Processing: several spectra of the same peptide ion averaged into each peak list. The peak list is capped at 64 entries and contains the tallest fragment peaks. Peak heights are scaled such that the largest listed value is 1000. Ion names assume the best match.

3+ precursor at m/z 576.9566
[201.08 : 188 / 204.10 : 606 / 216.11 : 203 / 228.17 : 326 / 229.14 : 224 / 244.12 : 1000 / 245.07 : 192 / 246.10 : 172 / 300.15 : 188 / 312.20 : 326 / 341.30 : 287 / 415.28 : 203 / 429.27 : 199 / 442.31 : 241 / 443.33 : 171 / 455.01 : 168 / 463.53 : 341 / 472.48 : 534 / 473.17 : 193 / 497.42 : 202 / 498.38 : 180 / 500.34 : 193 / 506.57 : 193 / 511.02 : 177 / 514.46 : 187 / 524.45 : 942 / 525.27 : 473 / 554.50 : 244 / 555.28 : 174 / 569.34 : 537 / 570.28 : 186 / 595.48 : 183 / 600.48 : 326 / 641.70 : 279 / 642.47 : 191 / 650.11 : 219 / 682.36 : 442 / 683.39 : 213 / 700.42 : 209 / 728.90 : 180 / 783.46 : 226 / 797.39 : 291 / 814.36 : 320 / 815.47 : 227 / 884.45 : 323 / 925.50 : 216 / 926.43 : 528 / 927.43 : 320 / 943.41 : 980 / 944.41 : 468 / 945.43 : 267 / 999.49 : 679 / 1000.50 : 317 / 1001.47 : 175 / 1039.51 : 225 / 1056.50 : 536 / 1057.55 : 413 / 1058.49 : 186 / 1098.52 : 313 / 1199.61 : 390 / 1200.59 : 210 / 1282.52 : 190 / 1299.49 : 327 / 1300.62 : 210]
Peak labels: {"y2+": 204.10, "y3-NH3+": 300.15, "b3+": 429.27, "b8++": 472.48, "b6-H2O+": 682.36, "b6-H2O+ M+1": 683.39, "b6+": 700.42, "b7-NH3+": 797.39, "b7+": 814.36, "b8+": 943.41, "b8+ M+1": 944.41, "b9-NH3+": 1039.51, "b9+": 1056.50, "b9+ M+1": 1057.55, "b11+": 1299.49}
Likeliest peptide: QYHLSANEIN[+0.9840]QIINA (low); else QYHLSAN[+0.9840]EINQIINA (low); else QYHLSANEINQIIN[+0.9840]A (very low)
These differ only in where the modification sits.
Taxon: Escherichia coli

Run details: The sample was sourced from Escherichia coli. Dissociation method: HCD. Fragment m/z values are accurate only to about 0.5.